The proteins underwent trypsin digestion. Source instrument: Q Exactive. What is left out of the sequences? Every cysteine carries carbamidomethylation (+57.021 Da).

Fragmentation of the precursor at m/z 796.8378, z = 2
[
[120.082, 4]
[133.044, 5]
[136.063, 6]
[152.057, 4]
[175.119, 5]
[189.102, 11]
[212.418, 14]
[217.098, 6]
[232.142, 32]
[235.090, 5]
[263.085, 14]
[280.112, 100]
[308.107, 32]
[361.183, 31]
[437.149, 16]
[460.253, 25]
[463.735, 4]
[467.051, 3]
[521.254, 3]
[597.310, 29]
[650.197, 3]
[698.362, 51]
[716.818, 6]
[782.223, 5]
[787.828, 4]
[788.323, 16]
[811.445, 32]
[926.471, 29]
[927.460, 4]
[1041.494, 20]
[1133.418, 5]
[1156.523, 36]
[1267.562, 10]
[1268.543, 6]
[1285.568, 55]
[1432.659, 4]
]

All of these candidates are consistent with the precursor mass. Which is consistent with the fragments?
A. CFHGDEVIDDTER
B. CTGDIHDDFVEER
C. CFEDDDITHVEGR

C (CFEDDDITHVEGR). Matched b and y ions per candidate: 5 for A, 3 for B and 18 for C.

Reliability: 99%
Identified fragments:
175.119 → y1
232.142 → y2
361.183 → y3
460.253 → y4
597.310 → y5
698.362 → y6
811.445 → y7
926.471 → y8
463.735 → y8(2+)
1041.494 → y9
521.254 → y9(2+)
1156.523 → y10
1285.568 → y11
716.818 → y12(2+)
308.107 → b2
437.149 → b3
782.223 → b6
1133.418 → b9
1267.562 → y11-H2O
1268.543 → y11-NH3
133.044 → a1
280.112 → a2
787.828 → prec-H2O(2+)
788.323 → prec-NH3(2+)
120.082 → Imm-F